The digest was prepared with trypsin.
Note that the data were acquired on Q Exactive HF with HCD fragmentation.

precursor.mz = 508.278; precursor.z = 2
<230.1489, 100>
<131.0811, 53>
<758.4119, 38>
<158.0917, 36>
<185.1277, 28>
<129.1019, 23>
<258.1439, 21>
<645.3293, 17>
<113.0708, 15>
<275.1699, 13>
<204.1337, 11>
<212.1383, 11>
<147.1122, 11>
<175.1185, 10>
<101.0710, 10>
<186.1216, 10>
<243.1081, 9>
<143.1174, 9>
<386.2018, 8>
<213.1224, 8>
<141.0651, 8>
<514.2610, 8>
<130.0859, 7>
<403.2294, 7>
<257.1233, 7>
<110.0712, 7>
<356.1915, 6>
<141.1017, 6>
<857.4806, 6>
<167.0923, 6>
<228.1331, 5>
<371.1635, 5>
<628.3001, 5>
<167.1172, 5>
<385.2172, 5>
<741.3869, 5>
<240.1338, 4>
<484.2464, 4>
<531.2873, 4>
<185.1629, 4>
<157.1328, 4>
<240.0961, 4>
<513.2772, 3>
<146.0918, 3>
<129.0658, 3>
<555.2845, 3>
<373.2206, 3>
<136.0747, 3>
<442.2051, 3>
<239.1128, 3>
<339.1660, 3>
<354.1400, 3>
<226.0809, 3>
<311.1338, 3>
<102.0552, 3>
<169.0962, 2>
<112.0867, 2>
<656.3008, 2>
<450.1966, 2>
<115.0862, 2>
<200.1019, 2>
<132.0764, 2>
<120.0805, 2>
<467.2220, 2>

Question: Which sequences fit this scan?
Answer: (cam)-TVLNQQAGK (strong)

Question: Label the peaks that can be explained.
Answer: {"101.0710": "Q immonium", "129.0658": "int. AG", "129.1019": "y1-H2O+", "130.0859": "y1-NH3+", "131.0811": "a1+", "147.1122": "y1+", "186.1216": "y2-H2O+", "200.1019": "int. QA", "204.1337": "y2+", "228.1331": "int. LN", "230.1489": "a2+", "240.1338": "b2-H2O+", "243.1081": "int. NQ", "257.1233": "int. QQ", "258.1439": "b2+", "275.1699": "y3+", "356.1915": "int. LNQ", "371.1635": "int. NQQ", "385.2172": "y4-H2O+", "386.2018": "y4-NH3+", "403.2294": "y4+", "442.2051": "int. NQQA", "484.2464": "int. LNQQ", "514.2610": "y5-NH3+", "531.2873": "y5+", "628.3001": "y6-NH3+", "645.3293": "y6+", "741.3869": "b6+", "758.4119": "y7+", "857.4806": "y8+"}

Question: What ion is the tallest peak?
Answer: The peak at m/z 230.1489 is a2+: the first 2 residues (TV), charge 1+, minus CO.

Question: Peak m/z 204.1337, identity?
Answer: It is y2+ at m/z 204.1337: the last 2 residues (GK), charge 1+.

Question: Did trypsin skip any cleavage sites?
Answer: No, none.

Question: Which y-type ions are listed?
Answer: y1, y2, y3, y4, y5, y6, y7 and y8.